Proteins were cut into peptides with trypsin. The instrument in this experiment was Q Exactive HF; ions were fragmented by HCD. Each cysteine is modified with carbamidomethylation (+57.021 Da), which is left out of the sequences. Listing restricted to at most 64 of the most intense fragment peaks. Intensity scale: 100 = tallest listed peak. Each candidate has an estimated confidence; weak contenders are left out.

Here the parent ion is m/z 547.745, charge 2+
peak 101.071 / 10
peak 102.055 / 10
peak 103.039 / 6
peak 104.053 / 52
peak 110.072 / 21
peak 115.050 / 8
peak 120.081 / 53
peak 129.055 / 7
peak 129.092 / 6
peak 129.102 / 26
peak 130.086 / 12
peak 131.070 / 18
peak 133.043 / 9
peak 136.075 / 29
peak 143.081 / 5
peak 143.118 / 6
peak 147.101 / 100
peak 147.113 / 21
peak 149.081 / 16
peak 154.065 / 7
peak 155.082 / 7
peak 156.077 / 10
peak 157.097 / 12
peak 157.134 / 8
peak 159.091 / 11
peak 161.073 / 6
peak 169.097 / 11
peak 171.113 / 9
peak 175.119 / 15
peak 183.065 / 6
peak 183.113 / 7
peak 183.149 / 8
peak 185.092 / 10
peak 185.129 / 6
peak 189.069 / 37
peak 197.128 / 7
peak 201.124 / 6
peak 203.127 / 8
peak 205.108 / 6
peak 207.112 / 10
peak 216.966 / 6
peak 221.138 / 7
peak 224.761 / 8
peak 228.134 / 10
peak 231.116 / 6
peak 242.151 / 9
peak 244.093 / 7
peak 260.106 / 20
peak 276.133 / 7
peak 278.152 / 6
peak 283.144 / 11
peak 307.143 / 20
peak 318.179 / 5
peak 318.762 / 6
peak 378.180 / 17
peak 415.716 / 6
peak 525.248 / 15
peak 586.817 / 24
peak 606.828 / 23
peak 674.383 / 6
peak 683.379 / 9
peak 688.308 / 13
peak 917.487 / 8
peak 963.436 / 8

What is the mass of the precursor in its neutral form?
1093.475 Da, where the mass equals 2 times (m/z − 1.00728).

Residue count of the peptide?
A total of 9 residues.

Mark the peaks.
{"y(1) +K": 147.113, "y(2) +C": 307.143, "y(3) +A": 378.180, "y(4) +F": 525.248, "y(5) +Y": 688.308, "y(8) +GAF": 963.436, "b(2) +MG": 189.069, "b(3) +A": 260.106, "y(1)-H2O": 129.102, "y(1)-NH3": 130.086, "a(2)": 161.073, "internal GAF": 276.133, "M immonium": 104.053, "F immonium": 120.081, "C(cam) immonium": 133.043, "Y immonium": 136.075}

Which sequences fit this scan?
MGAFYFACK
Conf.: confident
Runners-up: -